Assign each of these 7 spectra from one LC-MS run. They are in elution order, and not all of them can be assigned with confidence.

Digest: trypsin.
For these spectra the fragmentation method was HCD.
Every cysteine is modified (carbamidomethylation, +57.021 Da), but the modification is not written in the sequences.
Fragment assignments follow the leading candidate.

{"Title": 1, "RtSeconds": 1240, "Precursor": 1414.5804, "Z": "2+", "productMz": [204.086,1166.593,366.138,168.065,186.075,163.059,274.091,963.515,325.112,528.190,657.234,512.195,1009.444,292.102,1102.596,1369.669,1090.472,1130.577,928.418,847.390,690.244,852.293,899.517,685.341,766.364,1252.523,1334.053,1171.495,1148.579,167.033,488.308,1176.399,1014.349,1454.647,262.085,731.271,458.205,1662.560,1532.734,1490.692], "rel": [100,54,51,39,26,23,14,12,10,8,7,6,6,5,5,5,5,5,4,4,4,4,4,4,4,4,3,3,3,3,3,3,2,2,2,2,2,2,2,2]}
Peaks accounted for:
488.308 → y4
262.085 → b2 +NM(+15.99)
458.205 → b4-18
168.065 → HexNAc-2H2O
186.075 → HexNAc-H2O
204.086 → HexNAc
366.138 → HexHexNAc
528.190 → Hex2HexNAc
685.341 → Y2^2+
766.364 → Y3^2+
847.390 → Y4^2+
928.418 → Y5^2+
963.515 → Y0
1166.593 → Y1
1369.669 → Y2
Possible identities:
1. NM(+15.99)TLLVEK carrying about 1865 Da of N-glycan of unsettled composition (confidence 90%)

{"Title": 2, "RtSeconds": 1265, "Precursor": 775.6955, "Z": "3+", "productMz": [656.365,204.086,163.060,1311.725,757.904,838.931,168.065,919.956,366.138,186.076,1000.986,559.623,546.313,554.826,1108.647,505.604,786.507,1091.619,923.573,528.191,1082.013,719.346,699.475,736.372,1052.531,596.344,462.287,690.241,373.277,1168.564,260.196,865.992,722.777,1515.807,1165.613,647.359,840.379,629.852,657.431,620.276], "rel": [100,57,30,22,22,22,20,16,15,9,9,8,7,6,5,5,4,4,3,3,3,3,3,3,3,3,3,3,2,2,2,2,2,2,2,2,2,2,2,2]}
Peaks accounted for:
260.196 → y2 +LK
373.277 → y3 +L
699.475 → y7
786.507 → y8 +S
923.573 → y9 +H
462.287 → y9^2+
736.372 → b8
620.276 → b7-17
719.346 → b8-17
168.065 → HexNAc-2H2O
186.076 → HexNAc-H2O
204.086 → HexNAc
366.138 → HexHexNAc
505.604 → Y2^3+
528.191 → Hex2HexNAc
554.826 → Y0^2+
559.623 → Y3^3+
656.365 → Y1^2+
757.904 → Y2^2+
838.931 → Y3^2+
919.956 → Y4^2+
1000.986 → Y5^2+
1108.647 → Y0
1311.725 → Y1
Possible identities:
1. AN(+1216.42)HSGAVVLLK (confidence 90%)
Formula: C95H161N17O49

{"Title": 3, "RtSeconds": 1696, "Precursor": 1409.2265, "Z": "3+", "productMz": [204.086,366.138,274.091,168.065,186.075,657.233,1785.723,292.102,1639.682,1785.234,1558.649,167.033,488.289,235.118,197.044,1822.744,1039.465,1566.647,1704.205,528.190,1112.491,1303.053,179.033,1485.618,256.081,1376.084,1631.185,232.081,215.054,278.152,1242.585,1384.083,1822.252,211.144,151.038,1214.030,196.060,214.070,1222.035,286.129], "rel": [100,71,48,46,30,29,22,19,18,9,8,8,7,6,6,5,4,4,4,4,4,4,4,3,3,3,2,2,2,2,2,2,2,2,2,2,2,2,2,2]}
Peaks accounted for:
278.152 → y2 +MK
488.289 → y4 +PL
235.118 → b2 +HP
168.065 → HexNAc-2H2O
186.075 → HexNAc-H2O
204.086 → HexNAc
274.091 → NeuAc-H2O
292.102 → NeuAc
366.138 → HexHexNAc
528.190 → Hex2HexNAc
657.233 → HexHexNAcNeuAc
1039.465 → Y1^2+
1112.491 → Y1+Fuc^2+
1214.030 → Y2+Fuc^2+
1222.035 → Y3^2+
1303.053 → Y4^2+
1384.083 → Y5^2+
211.144 → PL internal
Possible identities:
1. HPCN(+2350.83)ITEEDYQPLMK (confidence 90%)
Formula: C170H269N27O92S2

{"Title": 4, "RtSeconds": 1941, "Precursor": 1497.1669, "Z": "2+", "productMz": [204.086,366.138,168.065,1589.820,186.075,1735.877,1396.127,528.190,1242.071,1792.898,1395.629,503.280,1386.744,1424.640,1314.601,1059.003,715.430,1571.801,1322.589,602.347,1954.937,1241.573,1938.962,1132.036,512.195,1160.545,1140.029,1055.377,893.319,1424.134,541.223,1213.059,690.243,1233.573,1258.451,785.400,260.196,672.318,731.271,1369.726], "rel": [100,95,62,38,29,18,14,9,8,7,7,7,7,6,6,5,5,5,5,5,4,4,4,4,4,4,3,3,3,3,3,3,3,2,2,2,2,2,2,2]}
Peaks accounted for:
260.196 → y2 +LK
503.280 → y4 +NE
602.347 → y5 +V
715.430 → y6 +L
672.318 → b6
785.400 → b7 +L
541.223 → b5-18
168.065 → HexNAc-2H2O
186.075 → HexNAc-H2O
204.086 → HexNAc
366.138 → HexHexNAc
512.195 → HexHexNAcFuc
528.190 → Hex2HexNAc
1059.003 → Y4^2+
1140.029 → Y5^2+
1386.744 → Y0
1589.820 → Y1
1735.877 → Y1+Fuc
1792.898 → Y2
1938.962 → Y2+Fuc
1954.937 → Y3
Possible identities:
1. EVN(+1606.59)DTLLVNELK (confidence 90%)
Formula: C122H205N19O66

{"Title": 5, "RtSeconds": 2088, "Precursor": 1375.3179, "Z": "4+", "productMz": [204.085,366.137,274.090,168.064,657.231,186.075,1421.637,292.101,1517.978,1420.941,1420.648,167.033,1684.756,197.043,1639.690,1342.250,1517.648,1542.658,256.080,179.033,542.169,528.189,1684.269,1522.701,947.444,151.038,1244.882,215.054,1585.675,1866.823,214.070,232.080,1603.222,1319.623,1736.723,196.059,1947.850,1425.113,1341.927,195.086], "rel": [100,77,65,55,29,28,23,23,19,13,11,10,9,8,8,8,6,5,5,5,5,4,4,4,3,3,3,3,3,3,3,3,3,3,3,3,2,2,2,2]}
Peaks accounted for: no ion series assigned
Possible identities: unassigned

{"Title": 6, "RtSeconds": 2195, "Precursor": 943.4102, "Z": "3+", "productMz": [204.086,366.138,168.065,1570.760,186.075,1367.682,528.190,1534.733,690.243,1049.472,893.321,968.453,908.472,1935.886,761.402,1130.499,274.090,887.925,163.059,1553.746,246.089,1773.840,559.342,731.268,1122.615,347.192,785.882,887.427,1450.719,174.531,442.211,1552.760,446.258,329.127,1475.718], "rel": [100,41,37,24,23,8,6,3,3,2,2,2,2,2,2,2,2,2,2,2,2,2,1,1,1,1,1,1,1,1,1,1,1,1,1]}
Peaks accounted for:
347.192 → y3 +AEK
446.258 → y4 +V
559.342 → y5 +L
761.402 → y7 +SD
908.472 → y8 +F
1122.615 → y10 +TL
246.089 → b2 +NM
329.127 → b3-18
442.211 → b4-18
168.065 → HexNAc-2H2O
186.075 → HexNAc-H2O
204.086 → HexNAc
366.138 → HexHexNAc
528.190 → Hex2HexNAc
785.882 → Y1^2+
887.427 → Y2^2+
968.453 → Y3^2+
1049.472 → Y4^2+
1130.499 → Y5^2+
1367.682 → Y0
1570.760 → Y1
1773.840 → Y2
1935.886 → Y3
887.925 → Y2^2+ 13C
Possible identities:
1. N(+1460.53)MTLFSDLVAEK (confidence 90%)
Formula: C116H190N18O60S

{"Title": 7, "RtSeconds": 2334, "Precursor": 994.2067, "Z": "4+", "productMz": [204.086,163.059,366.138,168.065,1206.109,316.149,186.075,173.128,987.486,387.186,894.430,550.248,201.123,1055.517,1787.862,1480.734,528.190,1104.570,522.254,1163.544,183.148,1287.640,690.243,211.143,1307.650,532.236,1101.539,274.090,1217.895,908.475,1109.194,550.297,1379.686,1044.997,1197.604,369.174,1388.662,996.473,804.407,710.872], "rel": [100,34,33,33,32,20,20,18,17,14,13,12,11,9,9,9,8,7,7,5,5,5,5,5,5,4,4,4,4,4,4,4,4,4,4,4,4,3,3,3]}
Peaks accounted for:
550.297 → y4
201.123 → b2 +SL
316.149 → b3 +D
387.186 → b4 +A
550.248 → b5 +Y
369.174 → b4-18
532.236 → b5-18
173.128 → a2
522.254 → a5
168.065 → HexNAc-2H2O
186.075 → HexNAc-H2O
204.086 → HexNAc
366.138 → HexHexNAc
528.190 → Hex2HexNAc
987.486 → Y1^3+
1109.194 → Y3^3+
1480.734 → Y1^2+
183.148 → PI-28 internal
211.143 → PI internal
Possible identities:
1. SLDAYPILNQAQALENHTEVQFQK carrying about 1216 Da of N-glycan of unsettled composition (confidence 90%)